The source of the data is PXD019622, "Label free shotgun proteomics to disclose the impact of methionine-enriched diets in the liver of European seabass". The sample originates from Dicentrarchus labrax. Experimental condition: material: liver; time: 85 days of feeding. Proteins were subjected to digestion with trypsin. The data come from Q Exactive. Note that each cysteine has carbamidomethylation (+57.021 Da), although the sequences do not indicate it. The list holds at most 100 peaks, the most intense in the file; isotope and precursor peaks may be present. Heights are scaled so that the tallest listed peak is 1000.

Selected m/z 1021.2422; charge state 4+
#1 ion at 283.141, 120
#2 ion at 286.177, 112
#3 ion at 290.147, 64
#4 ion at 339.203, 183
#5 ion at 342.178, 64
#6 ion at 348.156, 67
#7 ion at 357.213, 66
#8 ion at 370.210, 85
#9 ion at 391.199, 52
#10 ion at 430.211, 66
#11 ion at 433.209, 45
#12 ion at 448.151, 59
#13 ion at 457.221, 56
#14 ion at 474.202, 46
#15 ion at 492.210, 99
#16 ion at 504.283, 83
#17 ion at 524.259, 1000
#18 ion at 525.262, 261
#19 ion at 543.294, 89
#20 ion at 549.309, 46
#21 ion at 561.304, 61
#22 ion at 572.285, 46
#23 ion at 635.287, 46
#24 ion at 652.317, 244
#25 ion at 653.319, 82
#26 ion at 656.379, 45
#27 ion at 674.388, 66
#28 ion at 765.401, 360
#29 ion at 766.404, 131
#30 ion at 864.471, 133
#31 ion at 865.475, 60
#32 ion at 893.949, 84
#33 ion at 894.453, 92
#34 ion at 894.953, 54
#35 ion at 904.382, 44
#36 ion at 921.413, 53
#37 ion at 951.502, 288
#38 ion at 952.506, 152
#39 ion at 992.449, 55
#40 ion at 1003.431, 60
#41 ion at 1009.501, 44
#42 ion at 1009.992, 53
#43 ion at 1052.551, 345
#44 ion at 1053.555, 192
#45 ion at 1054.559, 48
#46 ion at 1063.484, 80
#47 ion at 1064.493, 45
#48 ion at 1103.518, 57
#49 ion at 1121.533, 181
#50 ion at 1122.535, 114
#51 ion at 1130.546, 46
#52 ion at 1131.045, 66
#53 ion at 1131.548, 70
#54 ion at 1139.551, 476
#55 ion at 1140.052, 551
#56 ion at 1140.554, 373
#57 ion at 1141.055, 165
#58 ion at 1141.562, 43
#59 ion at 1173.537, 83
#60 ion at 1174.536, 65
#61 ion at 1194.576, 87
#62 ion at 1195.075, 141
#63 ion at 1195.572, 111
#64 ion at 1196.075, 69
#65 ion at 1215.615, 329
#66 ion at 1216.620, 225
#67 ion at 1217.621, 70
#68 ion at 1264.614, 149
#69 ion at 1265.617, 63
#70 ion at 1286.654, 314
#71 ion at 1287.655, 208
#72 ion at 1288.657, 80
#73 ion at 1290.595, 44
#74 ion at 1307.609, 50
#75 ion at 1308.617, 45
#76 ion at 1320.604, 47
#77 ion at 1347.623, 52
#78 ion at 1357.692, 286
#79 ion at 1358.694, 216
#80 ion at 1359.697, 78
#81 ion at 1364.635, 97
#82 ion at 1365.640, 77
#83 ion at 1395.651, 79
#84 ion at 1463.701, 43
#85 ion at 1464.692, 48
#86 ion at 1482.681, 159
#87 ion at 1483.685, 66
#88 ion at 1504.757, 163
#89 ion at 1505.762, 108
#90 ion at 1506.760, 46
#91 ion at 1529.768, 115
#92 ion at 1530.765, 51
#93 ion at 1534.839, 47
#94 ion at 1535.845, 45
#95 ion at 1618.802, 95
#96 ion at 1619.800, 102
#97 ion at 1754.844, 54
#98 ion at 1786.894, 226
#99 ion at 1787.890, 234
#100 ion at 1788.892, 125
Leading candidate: ALTAFGLDSNMWGVNVQPYSGSPANFAAYTSVLQPHDR, confident
Calculated monoisotopic mass: 4080.9428 Da
Matched intensity: 87%
Bond coverage: 24 of 37
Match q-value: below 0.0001
Protein match: glycine hydroxymethyltransferase (LOC127377667, A0A8C4H5R4)
Observed mass: 4080.940 Da
Ions assigned: 290.147 [y2]; 524.259 [y4]; 652.317 [y5]; 765.401 [y6]; 864.471 [y7]; 951.502 [y8]; 1052.551 [y9]; 1215.615 [y10]; 1286.654 [y11]; 1357.692 [y12]; 1504.757 [y13]; 1618.802 [y14]; 1786.894 [y16]; 893.949 [y16++]; 1009.501 [y19++]; 1139.551 [y21++]; 286.177 [b3]; 357.213 [b4]; 504.283 [b5]; 561.304 [b6]; 674.388 [b7]; 1121.533 [b11]; 1307.609 [b12]; 1364.635 [b13]; 1463.701 [b14]; 635.287 [y5-NH3]; 1130.546 [y21-H2O++]; 1194.576 [y22-H2O++]; 1195.075 [y22-NH3++]; 339.203 [b4-H2O]; 543.294 [b6-H2O]; 656.379 [b7-H2O]; 1103.518 [b11-H2O]; 1290.595 [b12-NH3]; 283.141 [internal-PAN]; 342.178 [internal-NVQ]; 348.156 [internal-PYS]; 370.210 [internal-GVNV]; 430.211 [internal-PANF]; 433.209 [internal-FGLD]; 448.151 [internal-DSNM]; 457.221 [internal-WGVN]; 492.210 [internal-PYSGS]; 572.285 [internal-PANFAA]; 525.262 [y4 isotope]; 653.319 [y5 isotope]; 766.404 [y6 isotope]; 865.475 [y7 isotope]; 894.453 [y16++ isotope]; 894.953 [y16++ 2nd isotope]; 952.506 [y8 isotope]; 1053.555 [y9 isotope]; 1054.559 [y9 2nd isotope]; 1122.535 [b11 isotope]; 1131.045 [y21-H2O++ isotope]; 1131.548 [y21-H2O++ 2nd isotope]; 1140.052 [y21++ isotope]; 1140.554 [y21++ 2nd isotope]; 1141.055 [y21++ 3rd isotope]; 1195.572 [y22-NH3++ isotope]; 1196.075 [y22-NH3++ 2nd isotope]; 1216.620 [y10 isotope]; 1217.621 [y10 2nd isotope]; 1287.655 [y11 isotope]; 1288.657 [y11 2nd isotope]; 1308.617 [b12 isotope]; 1358.694 [y12 isotope]; 1359.697 [y12 2nd isotope]; 1365.640 [b13 isotope]; 1464.692 [b14 isotope]; 1505.762 [y13 isotope]; 1506.760 [y13 2nd isotope]; 1619.800 [y14 isotope]; 1787.890 [y16 isotope]; 1788.892 [y16 2nd isotope]